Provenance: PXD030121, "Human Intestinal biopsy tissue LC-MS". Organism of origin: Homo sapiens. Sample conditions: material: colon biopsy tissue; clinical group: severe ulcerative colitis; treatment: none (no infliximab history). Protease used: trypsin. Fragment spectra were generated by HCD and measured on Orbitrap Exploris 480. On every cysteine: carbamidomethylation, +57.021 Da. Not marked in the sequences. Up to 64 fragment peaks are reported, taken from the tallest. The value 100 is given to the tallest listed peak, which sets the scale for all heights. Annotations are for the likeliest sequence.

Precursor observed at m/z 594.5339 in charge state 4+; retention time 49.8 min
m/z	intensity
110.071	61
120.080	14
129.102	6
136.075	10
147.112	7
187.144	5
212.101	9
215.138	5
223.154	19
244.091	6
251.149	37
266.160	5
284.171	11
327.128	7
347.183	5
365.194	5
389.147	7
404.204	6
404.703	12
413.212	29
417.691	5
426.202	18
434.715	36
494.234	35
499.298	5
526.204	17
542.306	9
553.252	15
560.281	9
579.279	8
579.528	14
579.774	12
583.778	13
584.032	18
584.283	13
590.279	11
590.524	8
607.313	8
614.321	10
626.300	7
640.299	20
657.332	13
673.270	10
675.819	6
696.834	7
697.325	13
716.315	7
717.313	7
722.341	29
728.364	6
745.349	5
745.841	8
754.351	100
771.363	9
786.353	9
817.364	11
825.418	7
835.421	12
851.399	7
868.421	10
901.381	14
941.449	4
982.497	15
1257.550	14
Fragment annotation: y1 +K at 147.112; y2 +H at 284.171; y4 +SK[+43.0058] at 542.306; y5 +D at 657.332; y6 +N at 771.363; y7 +P at 868.421; y7 2+ at 434.715; y11 2+ at 697.325; y14 3+ +DLF at 590.279; y15 2+ +I at 941.449; b2 +HL at 251.149; b3 +N at 365.194; b4 +E at 494.234; b5 +I at 607.313; b6 +D at 722.341; b7 +L at 835.421; b8 +F at 982.497; b9 2+ +H at 560.281; b10 2+ +C at 640.299; b11 2+ +I at 696.834; b12 2+ +D at 754.351; y1-H2O at 129.102; y2-H2O at 266.160; y7-NH3 at 851.399; y7-NH3 2+ at 426.202; b3-H2O at 347.183; b12-H2O 2+ at 745.349; b12-NH3 2+ at 745.841; a2 at 223.154; internal PN at 212.101; internal NE at 244.091; internal DPN at 327.128; internal CID at 389.147; internal HCID at 526.204; imm. H at 110.071; imm. F at 120.080
Peptide call: HLNEIDLFHCIDPNDSK[+43.0058]HK
Conf.: 0.75
Close rivals: -
Measured neutral mass: 2374.106 Da